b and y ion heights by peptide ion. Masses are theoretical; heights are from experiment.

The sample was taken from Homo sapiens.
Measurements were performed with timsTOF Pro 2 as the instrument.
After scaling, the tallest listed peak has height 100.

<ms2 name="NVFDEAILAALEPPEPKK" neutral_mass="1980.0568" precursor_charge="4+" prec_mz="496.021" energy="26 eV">
<mass_to_charge>540.308 902.462 598.356 676.294 695.409 824.451 501.303 789.378</mass_to_charge>
<int>100.00 88.53 66.41 64.11 54.20 19.08 18.32 7.64</int>
<ann>"y10²⁺" "b8" "y5" "b6" "y6" "y7" "y4" "b7"</ann>
</ms2>

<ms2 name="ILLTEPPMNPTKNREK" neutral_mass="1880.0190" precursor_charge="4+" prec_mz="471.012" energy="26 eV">
<mass_to_charge>388.225 656.346 436.751 546.299 607.819 559.293 775.442 872.495 493.773 668.371 570.350 674.394 771.391 986.538 1214.631</mass_to_charge>
<int>100.00 98.68 82.91 78.27 71.73 69.09 69.09 61.18 59.86 46.04 43.43 38.82 36.18 34.86 7.89</int>
<ann>"y6²⁺" "y11²⁺" "y7²⁺" "y4" "y10²⁺" "y9²⁺" "y6" "y7" "y8²⁺" "b12²⁺" "b5" "y5" "y13²⁺" "y8" "y10"</ann>
</ms2>

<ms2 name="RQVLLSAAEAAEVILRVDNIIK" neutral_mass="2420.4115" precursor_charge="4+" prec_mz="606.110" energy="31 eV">
<mass_to_charge>768.473 727.440 791.962 691.922 827.480 497.319 839.510 610.404 656.403 697.436 384.235 591.882 906.515 862.999 384.740 487.324 782.956 260.197 520.298 857.520 420.259 429.264 349.221 555.817 1025.076 484.780 305.705 285.167 249.163 485.806 968.552 1083.688 542.348 602.351 373.281 620.338 970.604 1182.757 726.414 1081.618 1110.627 1311.799 701.419 1382.837 1453.874 963.057 1039.589 861.007 1653.953</mass_to_charge>
<int>100.00 83.30 82.57 77.39 76.07 71.73 65.23 53.56 53.03 48.39 44.48 33.13 27.66 24.67 21.06 20.85 20.43 19.60 18.68 18.58 17.44 14.76 14.34 13.83 13.72 13.00 12.28 11.87 11.46 10.32 9.08 9.08 8.87 8.15 7.84 7.64 7.53 7.12 6.81 6.81 6.40 5.47 4.95 4.64 3.61 3.20 3.20 2.58 1.03</int>
<ann>"b7" "y13²⁺" "y14²⁺" "y12²⁺" "y15²⁺" "b4" "b8" "b5" "y11²⁺" "b6" "b3" "y10²⁺" "y17²⁺" "y16²⁺" "b7²⁺" "y4" "b15²⁺" "y2" "b10²⁺" "y7" "b8²⁺" "y7²⁺" "b6²⁺" "b11²⁺" "b19²⁺" "b9²⁺" "b5²⁺" "b2" "b4²⁺" "y8²⁺" "b9" "y9" "y9²⁺" "y5" "y3" "b12²⁺" "y8" "y10" "b14²⁺" "b20²⁺" "b11" "y11" "y6" "y12" "y13" "y18²⁺" "b10" "b16²⁺" "y15"</ann>
</ms2>

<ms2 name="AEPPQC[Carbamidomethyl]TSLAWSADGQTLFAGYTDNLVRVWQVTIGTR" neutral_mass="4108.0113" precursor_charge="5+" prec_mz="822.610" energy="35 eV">
<mass_to_charge>333.188 530.301 989.529 1025.047 1098.582 771.449 1575.253 1241.562 683.282 1391.220 1434.736 774.447 961.018 879.487 1298.188 1399.631 1055.483 523.251 871.361 1155.124 784.329 960.526 646.388 984.445</mass_to_charge>
<int>100.00 99.22 96.88 95.31 89.06 85.94 83.59 73.44 71.09 70.31 67.19 66.41 61.72 60.94 60.16 59.38 57.81 55.47 52.34 46.88 45.31 45.31 43.75 8.59</int>
<ann>"y3" "y9²⁺" "y17²⁺" "y18²⁺" "y19²⁺" "y13²⁺" "b29²⁺" "b11" "b6" "y25²⁺" "y26²⁺" "y7" "y16²⁺" "y15²⁺" "y23²⁺" "b13" "b10" "b5" "b8" "y20²⁺" "b7" "y8" "y6" "b9"</ann>
</ms2>

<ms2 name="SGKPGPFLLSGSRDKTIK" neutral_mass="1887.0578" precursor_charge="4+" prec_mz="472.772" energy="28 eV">
<mass_to_charge>370.208 671.351 336.179 262.645 682.898 552.822 452.764 904.521 759.936 427.230 361.245 496.280 700.370 260.197 609.364 1104.637 524.283 564.806 784.435 731.425 1128.605 489.340 991.553 808.462</mass_to_charge>
<int>100.00 90.33 61.33 57.23 57.23 55.76 44.60 38.67 38.28 37.92 37.55 36.06 35.69 35.33 31.98 31.98 29.37 28.61 28.61 27.88 26.76 23.79 16.72 3.34</int>
<ann>"b4" "b7" "b7²⁺" "b6²⁺" "y12²⁺" "y10²⁺" "y8²⁺" "y8" "y14²⁺" "b5" "y3" "y9²⁺" "b14²⁺" "y2" "y11²⁺" "y10" "b6" "b12²⁺" "b8" "y13²⁺" "b12" "y4" "y9" "y15²⁺"</ann>
</ms2>

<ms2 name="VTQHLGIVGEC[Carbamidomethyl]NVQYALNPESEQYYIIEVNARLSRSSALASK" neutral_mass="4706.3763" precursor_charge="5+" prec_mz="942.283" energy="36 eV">
<mass_to_charge>768.385 1407.705 517.785 597.800 998.999 680.886 885.436 941.978 849.917 905.520 1135.119 704.356 749.430 1356.204 579.325 848.499 1034.563 1360.766 1308.636 636.346</mass_to_charge>
<int>100.00 78.71 75.98 75.39 66.11 65.58 65.04 63.92 47.00 44.80 44.80 43.16 43.16 40.99 40.43 34.96 31.69 28.96 26.78 26.22</int>
<ann>"b14²⁺" "b13" "b10²⁺" "b11²⁺" "b18²⁺" "y13²⁺" "b16²⁺" "b17²⁺" "b15²⁺" "b9" "y20²⁺" "b13²⁺" "b7" "y24²⁺" "b5" "b8" "b10" "y13" "b12" "b6"</ann>
</ms2>

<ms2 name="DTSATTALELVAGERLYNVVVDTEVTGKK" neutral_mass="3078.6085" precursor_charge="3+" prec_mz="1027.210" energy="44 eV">
<mass_to_charge>1216.673 989.534 1003.015 1003.494 375.151 954.015 577.246 648.284 726.391 1432.274 877.463 1302.716 433.277 1160.131 1252.192 762.436 661.388 1039.068 814.928 860.983 1173.600 976.531 1052.550 1174.668 890.410 925.505 1102.563 476.199 1353.240 1288.711 758.386 1075.599 1095.610 761.368 896.460 1359.664</mass_to_charge>
<int>100.00 90.53 61.28 46.39 45.95 45.95 44.60 42.33 41.89 41.43 40.55 39.65 38.28 37.84 36.47 36.04 35.13 35.13 34.69 34.23 34.23 31.08 31.08 30.64 30.18 30.18 28.37 27.47 23.88 22.52 20.28 18.47 17.57 14.87 14.87 4.50</int>
<ann>"y22²⁺" "y18²⁺" "b19²⁺" "b10" "b4" "y17²⁺" "b6" "b7" "y13²⁺" "y27²⁺" "y8" "y24²⁺" "y4" "y21²⁺" "y23²⁺" "y7" "y6" "y19²⁺" "b16²⁺" "y15²⁺" "b12" "y9" "b20²⁺" "y11" "b9" "y16²⁺" "b11" "b5" "y25²⁺" "y12" "b15²⁺" "y10" "y20²⁺" "b8" "b17²⁺" "b14"</ann>
</ms2>

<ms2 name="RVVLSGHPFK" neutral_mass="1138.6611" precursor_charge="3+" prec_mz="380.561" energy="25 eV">
<mass_to_charge>293.161 612.383 391.234 375.224 294.181 555.361 355.245 468.329 785.430 672.346 749.442 585.314</mass_to_charge>
<int>100.00 82.67 65.33 63.87 54.44 53.96 51.46 37.62 33.18 32.18 30.20 28.71</int>
<ann>"y5²⁺" "b6" "y3" "b7²⁺" "y2" "b5" "b3" "b4" "y7" "y6" "b7" "y5"</ann>
</ms2>

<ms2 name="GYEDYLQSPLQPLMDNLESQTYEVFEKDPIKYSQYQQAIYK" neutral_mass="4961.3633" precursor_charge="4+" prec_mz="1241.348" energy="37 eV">
<mass_to_charge>741.309 1291.632 628.225 815.435 956.400 350.135 1166.536 869.368 1294.595</mass_to_charge>
<int>100.00 90.28 82.32 78.76 68.16 51.32 51.32 46.90 36.28</int>
<ann>"b6" "y10" "b5" "y13²⁺" "b8" "b3" "b10" "b7" "b11"</ann>
</ms2>

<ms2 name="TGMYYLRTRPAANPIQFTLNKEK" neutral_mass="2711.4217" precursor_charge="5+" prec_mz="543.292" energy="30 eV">
<mass_to_charge>691.356 879.493 748.377 732.425 504.280 518.293 631.377 992.558 404.250 991.009 917.475 609.348 1007.552</mass_to_charge>
<int>100.00 89.50 86.04 80.42 79.74 77.64 69.92 65.04 55.96 52.44 48.24 39.87 38.45</int>
<ann>"b12²⁺" "y7" "b13²⁺" "y6" "y8²⁺" "y4" "y5" "y17²⁺" "y3" "b17²⁺" "b16²⁺" "y10²⁺" "y8"</ann>
</ms2>

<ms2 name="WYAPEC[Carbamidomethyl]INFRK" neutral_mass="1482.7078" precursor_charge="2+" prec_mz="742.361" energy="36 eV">
<mass_to_charge>421.187 1063.535 564.325 837.440 350.150 966.483 518.240 1134.572 647.282 920.397 677.409 1297.636</mass_to_charge>
<int>100.00 44.92 39.99 35.69 32.62 31.08 30.15 21.23 20.00 16.61 16.00 6.46</int>
<ann>"b3" "y8" "y4" "y6" "b2" "y7" "b4" "y9" "b5" "b7" "y5" "y10"</ann>
</ms2>